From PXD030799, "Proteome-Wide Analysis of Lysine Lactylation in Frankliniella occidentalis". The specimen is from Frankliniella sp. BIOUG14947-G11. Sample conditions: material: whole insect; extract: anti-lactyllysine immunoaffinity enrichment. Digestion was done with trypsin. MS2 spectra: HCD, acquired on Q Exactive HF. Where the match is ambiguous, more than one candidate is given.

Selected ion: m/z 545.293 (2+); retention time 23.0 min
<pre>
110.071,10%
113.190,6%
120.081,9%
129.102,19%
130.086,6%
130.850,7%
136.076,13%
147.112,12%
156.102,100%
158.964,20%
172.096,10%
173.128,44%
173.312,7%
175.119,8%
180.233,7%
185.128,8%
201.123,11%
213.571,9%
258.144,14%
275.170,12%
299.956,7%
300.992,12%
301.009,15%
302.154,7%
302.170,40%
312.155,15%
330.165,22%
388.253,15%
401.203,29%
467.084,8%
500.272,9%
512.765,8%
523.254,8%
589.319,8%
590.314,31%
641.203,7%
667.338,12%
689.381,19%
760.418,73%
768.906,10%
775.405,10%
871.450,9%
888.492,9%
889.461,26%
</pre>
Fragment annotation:
147.112 → y1+ +K
275.170 → y2+ +Q
388.253 → y3+ +L
590.314 → y5+ +SD
689.381 → y6+ +V
760.418 → y7+ +A
889.461 → y8+ +E
330.165 → b2+ +K(+72.02)E
401.203 → b3+ +A
500.272 → b4+ +V
129.102 → y1-H2O+
130.086 → y1-NH3+
258.144 → y2-NH3+
871.450 → y8-H2O+
312.155 → b2-H2O+
173.128 → a1+
302.170 → a2+
Possible identities: {"K(+72.02)EAVSDLQK": "90%"}
Modifications: lactylation on K1; Chemical formula: C46H80N12O18; Intensity explained: 53%; Bonds covered: 7 of 8; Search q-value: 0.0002; Order not shown by the fragments: S5-D6